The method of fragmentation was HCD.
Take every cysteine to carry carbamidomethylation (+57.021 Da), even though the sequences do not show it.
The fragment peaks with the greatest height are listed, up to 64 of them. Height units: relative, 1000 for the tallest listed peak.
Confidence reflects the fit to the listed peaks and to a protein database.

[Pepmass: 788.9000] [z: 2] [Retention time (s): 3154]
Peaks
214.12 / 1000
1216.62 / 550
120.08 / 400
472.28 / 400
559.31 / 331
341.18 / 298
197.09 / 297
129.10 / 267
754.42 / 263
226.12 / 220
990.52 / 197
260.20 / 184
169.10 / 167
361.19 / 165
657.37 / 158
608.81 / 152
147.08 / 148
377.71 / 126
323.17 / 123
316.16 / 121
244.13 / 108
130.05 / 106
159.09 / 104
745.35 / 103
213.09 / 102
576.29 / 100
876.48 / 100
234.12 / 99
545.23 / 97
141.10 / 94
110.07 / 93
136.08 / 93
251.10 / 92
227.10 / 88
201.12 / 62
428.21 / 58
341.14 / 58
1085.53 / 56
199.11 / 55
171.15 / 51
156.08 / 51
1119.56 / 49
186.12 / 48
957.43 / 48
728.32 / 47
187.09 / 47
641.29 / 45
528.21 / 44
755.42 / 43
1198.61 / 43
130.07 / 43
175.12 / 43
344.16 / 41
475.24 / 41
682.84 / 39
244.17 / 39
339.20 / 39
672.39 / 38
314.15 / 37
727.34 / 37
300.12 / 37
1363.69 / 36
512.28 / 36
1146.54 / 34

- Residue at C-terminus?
  Leucine or isoleucine [L/I].

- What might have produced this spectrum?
  #1 VNFPENGFLSPDKL	firm

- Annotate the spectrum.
  260.20 (y2), 472.28 (y4), 559.31 (y5), 672.39 (y6), 876.48 (y8), 990.52 (y9), 1119.56 (y10), 1216.62 (y11), 608.81 (y11++), 1363.69 (y12), 214.12 (b2), 361.19 (b3), 1198.61 (y11-H2O), 197.09 (b2-NH3), 344.16 (b3-NH3), 186.12 (a2), 199.11 (internal-PE-CO), 201.12 (internal-LS), 213.09 (internal-PD), 227.10 (internal-PE), 244.13 (internal-DK), 300.12 (internal-SPD), 341.14 (internal-PEN), 341.18 (internal-PDK), 428.21 (internal-SPDK), 545.23 (internal-PENGF), 120.08 (imm. F)